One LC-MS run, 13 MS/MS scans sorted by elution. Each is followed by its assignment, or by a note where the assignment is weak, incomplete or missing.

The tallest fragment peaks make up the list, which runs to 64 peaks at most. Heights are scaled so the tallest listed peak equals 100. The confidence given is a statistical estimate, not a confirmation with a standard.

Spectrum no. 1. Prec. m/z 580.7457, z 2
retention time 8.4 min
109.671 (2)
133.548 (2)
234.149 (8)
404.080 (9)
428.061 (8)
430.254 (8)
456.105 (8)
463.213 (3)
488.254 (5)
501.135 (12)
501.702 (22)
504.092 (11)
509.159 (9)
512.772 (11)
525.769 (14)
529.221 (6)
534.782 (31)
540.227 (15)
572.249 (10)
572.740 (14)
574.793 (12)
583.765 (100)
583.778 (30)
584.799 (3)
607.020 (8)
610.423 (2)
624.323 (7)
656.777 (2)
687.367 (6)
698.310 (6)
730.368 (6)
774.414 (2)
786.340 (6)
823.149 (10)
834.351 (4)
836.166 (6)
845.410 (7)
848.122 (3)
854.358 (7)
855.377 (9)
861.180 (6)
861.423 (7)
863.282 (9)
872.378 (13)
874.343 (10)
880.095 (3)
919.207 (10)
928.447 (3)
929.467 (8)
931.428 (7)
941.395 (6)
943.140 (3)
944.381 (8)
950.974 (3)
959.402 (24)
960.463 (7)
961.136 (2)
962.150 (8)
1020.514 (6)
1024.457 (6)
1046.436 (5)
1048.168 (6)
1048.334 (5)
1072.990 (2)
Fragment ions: 234.149: y2; 687.367: y7-H3PO4; 698.310: y6; 774.414: y8-H3PO4; 854.358: y8-H2O; 861.423: y9-H3PO4; 872.378: y8; 941.395: y9-H2O; 959.402: y9; 1046.436: y10
Top candidate: NSSSSTS(ph)PVSK [about even]; NSSSST(ph)SPVSK [less likely]; NSSSSTSPVS(ph)K [less likely]
Too few site-determining ions to place the modification firmly.

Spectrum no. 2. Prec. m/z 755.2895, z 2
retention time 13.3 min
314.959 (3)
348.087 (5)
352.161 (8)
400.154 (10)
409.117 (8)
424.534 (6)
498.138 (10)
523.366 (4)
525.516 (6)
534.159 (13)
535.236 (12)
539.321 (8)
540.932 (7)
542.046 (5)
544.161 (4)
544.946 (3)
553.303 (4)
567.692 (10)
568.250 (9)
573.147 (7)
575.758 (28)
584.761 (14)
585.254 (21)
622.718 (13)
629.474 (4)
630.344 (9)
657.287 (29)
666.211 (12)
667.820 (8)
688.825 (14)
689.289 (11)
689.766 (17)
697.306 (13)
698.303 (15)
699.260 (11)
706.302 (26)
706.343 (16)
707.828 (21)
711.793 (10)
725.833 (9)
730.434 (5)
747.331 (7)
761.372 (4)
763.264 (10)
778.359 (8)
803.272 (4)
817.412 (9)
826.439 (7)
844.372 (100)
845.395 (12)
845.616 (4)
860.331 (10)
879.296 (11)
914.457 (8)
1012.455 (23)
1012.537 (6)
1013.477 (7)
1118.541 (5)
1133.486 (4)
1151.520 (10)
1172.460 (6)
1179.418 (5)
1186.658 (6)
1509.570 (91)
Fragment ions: 535.236: y5; 584.761: y12-H3PO4++; 666.211: b6; 689.766: y13-NH3++; 706.302: precursor-H3PO4++; 763.264: b7; 844.372: y8; 1012.455: y10; 1509.570: precursor
Top candidate: NESS(ph)PAPPDSDADK [more likely than not]; NES(ph)SPAPPDSDADK [less likely]
Too few site-determining ions to place the modification firmly.

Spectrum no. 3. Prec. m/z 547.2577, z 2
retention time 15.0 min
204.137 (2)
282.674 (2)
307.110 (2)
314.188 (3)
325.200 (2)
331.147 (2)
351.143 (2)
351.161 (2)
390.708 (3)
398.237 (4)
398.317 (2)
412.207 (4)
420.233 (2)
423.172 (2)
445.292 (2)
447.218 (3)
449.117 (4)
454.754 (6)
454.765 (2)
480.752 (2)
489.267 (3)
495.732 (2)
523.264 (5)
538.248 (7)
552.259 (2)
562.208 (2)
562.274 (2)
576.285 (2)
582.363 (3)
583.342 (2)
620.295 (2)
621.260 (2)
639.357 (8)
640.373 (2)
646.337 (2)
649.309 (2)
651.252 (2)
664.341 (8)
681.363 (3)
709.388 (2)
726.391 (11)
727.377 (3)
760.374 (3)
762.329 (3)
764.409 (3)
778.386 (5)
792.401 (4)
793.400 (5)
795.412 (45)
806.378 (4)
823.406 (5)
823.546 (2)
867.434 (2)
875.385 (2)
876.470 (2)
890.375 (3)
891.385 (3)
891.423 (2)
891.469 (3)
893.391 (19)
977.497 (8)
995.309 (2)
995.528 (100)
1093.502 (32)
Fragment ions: 204.137: y2; 449.117: internal S(ph)SGH; 454.754: y9-H3PO4++; 538.248: precursor-H2O++; 639.357: y6; 664.341: b7-H3PO4; 726.391: y7; 762.329: b7; 792.401: b8-H3PO4; 795.412: y8-H3PO4; 875.385: y8-H2O; 890.375: b8; 891.385: b8 M+1; 893.391: y8; 1093.502: precursor
Top candidate: SLS(ph)SGHLQGK [highly likely]
Matched intensity: 40%

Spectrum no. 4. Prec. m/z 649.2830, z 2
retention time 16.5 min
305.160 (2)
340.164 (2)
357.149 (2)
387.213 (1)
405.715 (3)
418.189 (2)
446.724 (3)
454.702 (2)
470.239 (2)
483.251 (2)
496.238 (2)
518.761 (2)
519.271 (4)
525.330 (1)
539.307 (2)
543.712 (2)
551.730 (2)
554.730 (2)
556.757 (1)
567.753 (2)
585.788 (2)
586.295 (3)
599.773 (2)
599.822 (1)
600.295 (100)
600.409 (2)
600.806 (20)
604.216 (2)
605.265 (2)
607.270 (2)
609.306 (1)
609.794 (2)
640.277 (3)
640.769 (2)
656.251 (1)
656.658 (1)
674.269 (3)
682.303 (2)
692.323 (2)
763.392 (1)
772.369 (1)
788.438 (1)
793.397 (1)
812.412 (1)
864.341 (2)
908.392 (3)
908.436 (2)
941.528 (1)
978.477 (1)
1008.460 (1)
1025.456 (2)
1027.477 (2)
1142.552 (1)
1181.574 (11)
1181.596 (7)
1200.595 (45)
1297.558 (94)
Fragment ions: 405.715: y7-H3PO4++; 454.702: y7++; 470.239: y8-H3PO4++; 518.761: y9-H3PO4++; 567.753: y9++; 600.295: precursor-H3PO4++; 640.277: precursor-H2O++; 640.769: precursor-NH3++; 682.303: y5; 772.369: b6; 908.392: y7; 1025.456: b9-H3PO4; 1297.558: precursor
Top candidate: YPEPERPS(ph)SR [about even]; YPEPERPSS(ph)R [about even]
Too few site-determining ions to place the modification firmly.

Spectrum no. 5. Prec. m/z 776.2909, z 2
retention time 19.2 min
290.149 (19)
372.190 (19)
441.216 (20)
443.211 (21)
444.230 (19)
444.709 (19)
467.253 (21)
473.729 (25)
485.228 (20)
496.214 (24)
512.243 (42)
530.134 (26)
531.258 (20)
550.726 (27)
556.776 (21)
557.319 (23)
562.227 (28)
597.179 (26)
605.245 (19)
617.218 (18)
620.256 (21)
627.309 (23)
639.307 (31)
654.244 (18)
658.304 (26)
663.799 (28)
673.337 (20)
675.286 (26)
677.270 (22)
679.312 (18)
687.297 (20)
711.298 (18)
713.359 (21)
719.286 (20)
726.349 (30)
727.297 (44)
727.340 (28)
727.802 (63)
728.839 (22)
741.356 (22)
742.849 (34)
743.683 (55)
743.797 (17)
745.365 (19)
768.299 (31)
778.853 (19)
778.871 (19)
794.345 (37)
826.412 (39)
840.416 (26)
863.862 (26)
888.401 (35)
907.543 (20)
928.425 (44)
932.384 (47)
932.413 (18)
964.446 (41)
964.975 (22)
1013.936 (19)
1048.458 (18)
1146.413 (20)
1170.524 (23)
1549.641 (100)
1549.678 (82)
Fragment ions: 530.134: b4; 620.256: y11-NH3++; 679.312: y6; 727.297: precursor-H3PO4++; 727.802: precursor-H3PO4++ M+1; 794.345: y7
Top candidate: S(ph)QSM(ox)DIDGVSC(cam)EK [more likely than not]; SQS(ph)M(ox)DIDGVSC(cam)EK [less likely]
Too few site-determining ions to place the modification firmly.

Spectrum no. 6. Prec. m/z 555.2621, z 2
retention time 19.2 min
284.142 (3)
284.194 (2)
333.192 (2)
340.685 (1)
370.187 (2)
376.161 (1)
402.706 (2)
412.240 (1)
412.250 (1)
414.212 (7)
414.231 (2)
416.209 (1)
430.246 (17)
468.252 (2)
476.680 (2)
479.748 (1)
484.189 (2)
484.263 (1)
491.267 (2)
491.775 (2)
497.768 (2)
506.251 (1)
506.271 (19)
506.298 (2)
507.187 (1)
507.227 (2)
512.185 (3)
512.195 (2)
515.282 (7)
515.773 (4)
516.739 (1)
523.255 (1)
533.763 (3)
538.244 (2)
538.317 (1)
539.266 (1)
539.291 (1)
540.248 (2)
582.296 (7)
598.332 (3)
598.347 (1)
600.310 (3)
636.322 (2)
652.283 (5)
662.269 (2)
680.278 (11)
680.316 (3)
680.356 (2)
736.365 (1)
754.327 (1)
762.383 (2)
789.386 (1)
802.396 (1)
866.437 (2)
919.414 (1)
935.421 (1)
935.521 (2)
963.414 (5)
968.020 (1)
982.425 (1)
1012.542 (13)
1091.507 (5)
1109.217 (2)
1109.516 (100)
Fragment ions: 333.192: y2; 414.212: b4-H3PO4; 430.246: y3; 484.189: a4; 484.263: y4-NH3; 506.271: precursor-H3PO4++; 512.185: b4; 582.296: b6-H3PO4; 598.332: y5; 652.283: a6; 662.269: b6-H2O; 680.278: b6; 963.414: b8; 1109.516: precursor
Top candidate: SRTS(ph)PAPWK [more likely than not]; S(ph)RTSPAPWK [less likely]; SRT(ph)SPAPWK [less likely]
Too few site-determining ions to place the modification firmly.

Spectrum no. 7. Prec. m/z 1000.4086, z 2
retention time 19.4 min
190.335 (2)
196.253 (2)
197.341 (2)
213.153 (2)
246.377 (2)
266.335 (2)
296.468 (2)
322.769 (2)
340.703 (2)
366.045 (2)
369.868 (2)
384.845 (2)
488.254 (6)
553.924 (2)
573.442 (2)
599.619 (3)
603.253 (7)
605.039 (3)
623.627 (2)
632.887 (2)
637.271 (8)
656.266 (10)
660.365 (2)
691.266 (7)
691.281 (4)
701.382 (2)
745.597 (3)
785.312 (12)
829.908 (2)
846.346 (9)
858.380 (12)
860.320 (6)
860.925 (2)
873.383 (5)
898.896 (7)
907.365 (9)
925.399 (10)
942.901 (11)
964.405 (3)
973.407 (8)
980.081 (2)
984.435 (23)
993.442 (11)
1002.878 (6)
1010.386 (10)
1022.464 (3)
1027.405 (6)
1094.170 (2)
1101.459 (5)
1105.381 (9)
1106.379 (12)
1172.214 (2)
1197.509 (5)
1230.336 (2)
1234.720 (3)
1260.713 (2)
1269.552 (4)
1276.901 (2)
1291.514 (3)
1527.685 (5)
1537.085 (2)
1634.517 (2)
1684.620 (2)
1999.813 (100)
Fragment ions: 656.266: y6; 785.312: y7; 858.380: y16-H3PO4++; 907.365: y16++; 973.407: b9; 1010.386: y9-NH3; 1027.405: y9; 1101.459: b10; 1197.509: b11-H2O; 1999.813: precursor
Top candidate: SVGDDEELQQNESGTS(ph)PK [more likely than not]; SVGDDEELQQNESGT(ph)SPK [less likely]; SVGDDEELQQNES(ph)GTSPK [less likely]
Too few site-determining ions to place the modification firmly.

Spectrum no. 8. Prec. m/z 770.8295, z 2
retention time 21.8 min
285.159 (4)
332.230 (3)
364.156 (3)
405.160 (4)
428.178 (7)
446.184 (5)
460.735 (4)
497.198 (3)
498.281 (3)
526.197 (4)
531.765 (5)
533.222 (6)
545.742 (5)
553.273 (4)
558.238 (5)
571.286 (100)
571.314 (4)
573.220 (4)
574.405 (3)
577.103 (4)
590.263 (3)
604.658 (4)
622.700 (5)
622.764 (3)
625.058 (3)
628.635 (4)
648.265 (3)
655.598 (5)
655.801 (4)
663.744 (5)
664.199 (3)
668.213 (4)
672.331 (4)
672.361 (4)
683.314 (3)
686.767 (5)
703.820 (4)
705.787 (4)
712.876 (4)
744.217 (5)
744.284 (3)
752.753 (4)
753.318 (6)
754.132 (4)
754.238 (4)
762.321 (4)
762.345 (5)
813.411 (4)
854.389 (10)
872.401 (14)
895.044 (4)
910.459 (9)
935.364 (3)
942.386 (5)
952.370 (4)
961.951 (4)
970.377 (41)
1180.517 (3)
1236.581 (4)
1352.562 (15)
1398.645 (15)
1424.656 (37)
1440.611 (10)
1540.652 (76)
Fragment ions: 446.184: b5-H2O; 533.222: b6-H3PO4; 553.273: y5-H2O; 571.286: y5; 762.321: precursor-NH3++; 813.411: y7; 872.401: b9-H3PO4; 910.459: y8; 942.386: a9; 952.370: b9-H2O; 970.377: b9; 1352.562: y12; 1540.652: precursor
Top candidate: TSSSTS(ph)PLEPPSDR [about even]; TSSST(ph)SPLEPPSDR [less likely]; TSSS(ph)TSPLEPPSDR [less likely]
Too few site-determining ions to place the modification firmly.

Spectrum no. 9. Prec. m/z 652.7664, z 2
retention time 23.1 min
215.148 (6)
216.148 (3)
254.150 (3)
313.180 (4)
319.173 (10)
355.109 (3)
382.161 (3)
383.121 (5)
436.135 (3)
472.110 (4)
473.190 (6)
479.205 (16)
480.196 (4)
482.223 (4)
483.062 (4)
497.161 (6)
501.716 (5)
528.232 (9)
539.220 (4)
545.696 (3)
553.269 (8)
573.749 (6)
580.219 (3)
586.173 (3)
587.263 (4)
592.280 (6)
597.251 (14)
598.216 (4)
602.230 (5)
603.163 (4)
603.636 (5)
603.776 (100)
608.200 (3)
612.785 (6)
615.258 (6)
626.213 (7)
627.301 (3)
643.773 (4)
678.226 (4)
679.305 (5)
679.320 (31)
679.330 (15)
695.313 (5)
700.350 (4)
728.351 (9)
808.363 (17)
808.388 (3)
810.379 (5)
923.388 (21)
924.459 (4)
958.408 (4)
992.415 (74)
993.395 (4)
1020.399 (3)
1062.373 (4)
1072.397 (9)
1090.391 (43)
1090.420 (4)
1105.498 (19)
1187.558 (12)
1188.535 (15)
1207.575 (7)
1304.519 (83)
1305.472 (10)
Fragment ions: 319.173: y3; 479.205: y4; 497.161: b4; 528.232: b5-H3PO4; 545.696: y9++; 592.280: y5; 598.216: a5; 602.230: y10++; 603.776: precursor-H3PO4++; 608.200: b5-H2O; 615.258: b6-H3PO4; 626.213: b5; 679.320: y6; 728.351: b7-H3PO4; 808.363: y7; 923.388: y8; 992.415: y9-H3PO4; 1072.397: y9-H2O; 1090.391: y9; 1105.498: y10-H3PO4; 1304.519: precursor
Top candidate: TLS(ph)DESLC(cam)SGR [almost certain]
Matched intensity: 68%

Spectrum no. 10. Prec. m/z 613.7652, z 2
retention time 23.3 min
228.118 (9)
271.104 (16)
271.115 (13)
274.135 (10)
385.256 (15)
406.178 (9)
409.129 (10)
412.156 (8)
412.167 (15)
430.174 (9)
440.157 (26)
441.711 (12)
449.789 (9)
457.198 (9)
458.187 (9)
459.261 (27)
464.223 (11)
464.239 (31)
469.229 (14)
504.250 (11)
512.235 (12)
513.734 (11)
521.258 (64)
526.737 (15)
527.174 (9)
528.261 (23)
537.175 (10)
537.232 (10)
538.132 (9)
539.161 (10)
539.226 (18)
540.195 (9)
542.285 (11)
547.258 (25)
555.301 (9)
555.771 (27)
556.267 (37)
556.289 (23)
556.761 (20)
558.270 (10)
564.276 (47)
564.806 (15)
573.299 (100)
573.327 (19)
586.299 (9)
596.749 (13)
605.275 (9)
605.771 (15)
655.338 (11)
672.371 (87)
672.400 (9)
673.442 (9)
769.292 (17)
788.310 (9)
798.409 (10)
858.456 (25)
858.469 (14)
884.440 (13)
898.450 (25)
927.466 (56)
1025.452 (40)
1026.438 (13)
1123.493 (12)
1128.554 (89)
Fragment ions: 271.104: b3-H3PO4; 459.261: y5; 464.239: y9-H3PO4++; 521.258: y10-H3PO4++; 538.132: b4-NH3; 555.301: y6-H2O; 556.267: y6-NH3; 573.299: y6; 655.338: y7-NH3; 672.371: y7; 858.456: y8; 927.466: y9-H3PO4; 1025.452: y9
Top candidate: SNS(ph)WVNTGGPK [almost certain]
Matched intensity: 39%

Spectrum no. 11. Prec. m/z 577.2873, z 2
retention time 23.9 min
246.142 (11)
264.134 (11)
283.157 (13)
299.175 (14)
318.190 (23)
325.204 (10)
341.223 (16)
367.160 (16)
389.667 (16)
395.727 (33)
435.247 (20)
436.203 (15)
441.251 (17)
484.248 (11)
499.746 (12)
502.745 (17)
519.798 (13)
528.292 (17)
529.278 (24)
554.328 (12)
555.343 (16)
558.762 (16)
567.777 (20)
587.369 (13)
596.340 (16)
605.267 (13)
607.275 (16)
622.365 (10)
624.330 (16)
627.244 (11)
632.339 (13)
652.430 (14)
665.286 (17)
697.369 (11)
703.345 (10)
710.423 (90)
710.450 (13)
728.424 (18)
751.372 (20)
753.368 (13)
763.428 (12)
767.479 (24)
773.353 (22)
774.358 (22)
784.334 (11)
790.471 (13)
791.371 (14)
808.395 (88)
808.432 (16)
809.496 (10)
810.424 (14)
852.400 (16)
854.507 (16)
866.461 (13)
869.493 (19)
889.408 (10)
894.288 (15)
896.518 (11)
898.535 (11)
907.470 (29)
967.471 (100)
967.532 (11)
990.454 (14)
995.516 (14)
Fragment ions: 341.223: y3; 435.247: y9-H3PO4++; 528.292: precursor-H3PO4++; 605.267: y5; 773.353: y7; 852.400: y8-H2O; 869.493: y9-H3PO4; 967.471: y9
Top candidate: VSPPPAPS(ph)PPK [highly likely]
Matched intensity: 18%

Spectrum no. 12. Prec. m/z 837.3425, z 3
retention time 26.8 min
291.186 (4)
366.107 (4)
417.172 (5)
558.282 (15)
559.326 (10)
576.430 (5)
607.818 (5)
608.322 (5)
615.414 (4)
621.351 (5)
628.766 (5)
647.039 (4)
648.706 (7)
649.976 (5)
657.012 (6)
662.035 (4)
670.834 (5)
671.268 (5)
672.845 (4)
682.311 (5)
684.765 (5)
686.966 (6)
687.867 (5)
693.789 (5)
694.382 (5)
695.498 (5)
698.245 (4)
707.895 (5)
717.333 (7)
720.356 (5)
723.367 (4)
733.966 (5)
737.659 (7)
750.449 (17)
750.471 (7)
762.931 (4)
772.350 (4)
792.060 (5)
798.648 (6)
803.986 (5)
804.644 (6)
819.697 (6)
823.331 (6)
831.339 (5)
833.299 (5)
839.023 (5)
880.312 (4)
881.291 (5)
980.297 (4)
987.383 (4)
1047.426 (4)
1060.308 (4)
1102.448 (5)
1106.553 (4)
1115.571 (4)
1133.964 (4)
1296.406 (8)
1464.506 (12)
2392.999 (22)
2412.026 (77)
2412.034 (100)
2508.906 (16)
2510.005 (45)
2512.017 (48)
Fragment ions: 417.172: b4; 558.282: y10++; 607.818: y11++; 608.322: y11++ M+1; 648.706: b11++; 687.867: y13-H3PO4++; 698.245: b12++; 750.449: y7; 831.339: precursor-H2O+++; 880.312: b16-H3PO4++; 1047.426: y18++; 1102.448: y19-H2O++; 1115.571: y10; 1296.406: b11; 1464.506: b13-H3PO4; 2510.005: precursor
Top candidate: SNSQS(ph)DSHDEEVS(ph)PTPPNPVVK [about even]; SNSQSDS(ph)HDEEVS(ph)PTPPNPVVK [less likely]; SNSQS(ph)DSHDEEVSPT(ph)PPNPVVK [less likely]; SNSQSDS(ph)HDEEVSPT(ph)PPNPVVK [less likely]
Too few site-determining ions to place the modification firmly.

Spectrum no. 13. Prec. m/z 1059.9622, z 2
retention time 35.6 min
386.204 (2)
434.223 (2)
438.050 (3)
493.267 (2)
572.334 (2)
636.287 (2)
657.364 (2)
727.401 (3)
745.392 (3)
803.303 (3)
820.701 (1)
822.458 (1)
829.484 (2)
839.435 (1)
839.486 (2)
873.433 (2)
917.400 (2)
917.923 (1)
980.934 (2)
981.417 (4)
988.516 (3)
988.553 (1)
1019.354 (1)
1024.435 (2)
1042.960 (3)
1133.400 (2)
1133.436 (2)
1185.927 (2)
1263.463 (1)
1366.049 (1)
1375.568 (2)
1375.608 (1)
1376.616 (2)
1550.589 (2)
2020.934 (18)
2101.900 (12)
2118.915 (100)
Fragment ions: 434.223: y4; 636.287: y6; 657.364: b7; 980.934: y18++; 1019.354: y9; 1024.435: y19++; 1133.400: y10; 2118.915: precursor
Top candidate: ASQGLLSSIENS(ph)ESDSSEAK [about even]; ASQGLLSSIENSES(ph)DSSEAK [about even]
Too few site-determining ions to place the modification firmly.

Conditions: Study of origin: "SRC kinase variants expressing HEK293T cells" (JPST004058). Source species: Homo sapiens. HEK293T cells expressing GFP-fused SRC kinase domain variants were compared with GFP-only control cells. Phosphopeptides were enriched and analysed by phosphoproteomics to study the effects of the variants. Digestion enzyme: trypsin.